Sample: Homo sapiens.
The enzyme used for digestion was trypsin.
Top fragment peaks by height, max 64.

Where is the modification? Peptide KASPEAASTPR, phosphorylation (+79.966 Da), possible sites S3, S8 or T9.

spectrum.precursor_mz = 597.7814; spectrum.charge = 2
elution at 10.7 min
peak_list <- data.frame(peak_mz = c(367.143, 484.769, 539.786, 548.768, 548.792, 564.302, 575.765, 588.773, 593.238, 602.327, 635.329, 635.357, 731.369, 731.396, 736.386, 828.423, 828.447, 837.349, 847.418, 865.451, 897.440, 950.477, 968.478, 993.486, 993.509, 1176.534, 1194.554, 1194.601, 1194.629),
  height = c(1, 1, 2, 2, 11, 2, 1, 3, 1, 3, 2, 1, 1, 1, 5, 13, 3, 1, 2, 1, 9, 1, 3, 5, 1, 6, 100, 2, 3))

The modification lies on S3, hence KAS(ph)PEAASTPR. The observation of b3 at 367.143, y6 at 602.327 and y8 at 828.423 is consistent with S3 and inconsistent with S8. A fit to b3 at 367.143, y6 at 602.327 and y8 at 828.423 is obtained with S3 and not with T9.

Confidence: confident, 99%
Matched peaks: 1194.554 (prec), 828.423 (y8), 548.792 (prec-H3PO4^2+), 897.440 (y9-H3PO4), 968.478 (y10-H3PO4), 588.773 (prec-H2O^2+), 602.327 (y6), 367.143 (b3), 731.369 (y7), 593.238 (b5)